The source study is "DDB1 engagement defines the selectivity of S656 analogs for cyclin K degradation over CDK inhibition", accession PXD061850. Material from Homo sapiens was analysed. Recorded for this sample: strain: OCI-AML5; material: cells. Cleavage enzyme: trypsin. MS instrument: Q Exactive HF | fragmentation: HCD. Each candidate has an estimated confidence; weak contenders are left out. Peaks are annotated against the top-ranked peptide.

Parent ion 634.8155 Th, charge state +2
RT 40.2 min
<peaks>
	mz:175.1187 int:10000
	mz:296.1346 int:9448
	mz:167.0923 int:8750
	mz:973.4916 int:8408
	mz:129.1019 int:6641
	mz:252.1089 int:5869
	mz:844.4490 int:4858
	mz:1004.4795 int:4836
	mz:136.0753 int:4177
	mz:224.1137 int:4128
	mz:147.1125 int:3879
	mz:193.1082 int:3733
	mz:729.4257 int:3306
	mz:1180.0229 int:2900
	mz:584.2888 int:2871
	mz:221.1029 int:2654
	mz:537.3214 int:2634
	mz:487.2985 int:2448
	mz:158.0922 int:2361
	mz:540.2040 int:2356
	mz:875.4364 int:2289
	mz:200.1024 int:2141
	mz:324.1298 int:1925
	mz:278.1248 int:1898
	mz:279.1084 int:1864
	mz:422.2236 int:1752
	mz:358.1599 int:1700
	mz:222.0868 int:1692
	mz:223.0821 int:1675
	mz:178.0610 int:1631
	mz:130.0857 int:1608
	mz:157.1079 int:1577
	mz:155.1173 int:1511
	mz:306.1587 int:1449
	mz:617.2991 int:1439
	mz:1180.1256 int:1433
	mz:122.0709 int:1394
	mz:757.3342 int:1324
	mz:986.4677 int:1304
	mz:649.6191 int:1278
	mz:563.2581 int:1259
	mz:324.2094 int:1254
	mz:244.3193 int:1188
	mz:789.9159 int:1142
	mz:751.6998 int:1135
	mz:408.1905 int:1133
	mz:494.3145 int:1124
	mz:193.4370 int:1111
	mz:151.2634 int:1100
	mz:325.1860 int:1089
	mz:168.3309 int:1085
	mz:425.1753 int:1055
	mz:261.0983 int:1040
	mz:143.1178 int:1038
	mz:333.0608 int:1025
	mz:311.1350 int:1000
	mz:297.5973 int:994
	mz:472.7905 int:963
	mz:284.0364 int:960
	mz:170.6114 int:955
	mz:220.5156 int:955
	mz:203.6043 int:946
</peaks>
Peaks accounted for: y1 at 175.1187 | y4 at 487.2985 | y6 at 729.4257 | y7 at 844.4490 | y8 at 973.4916 | y9++ at 584.2888 | b2 at 296.1346 | b3 at 425.1753 | b4 at 540.2040 | y1-H2O at 157.1079 | y1-NH3 at 158.0922 | b2-H2O at 278.1248 | internal EDI at 358.1599
Top hit: TH(cam)EDIEAQIR
Est. probability: 0.75
Other possibilities: something else, 0.25
Measured neutral mass: 1267.616 Da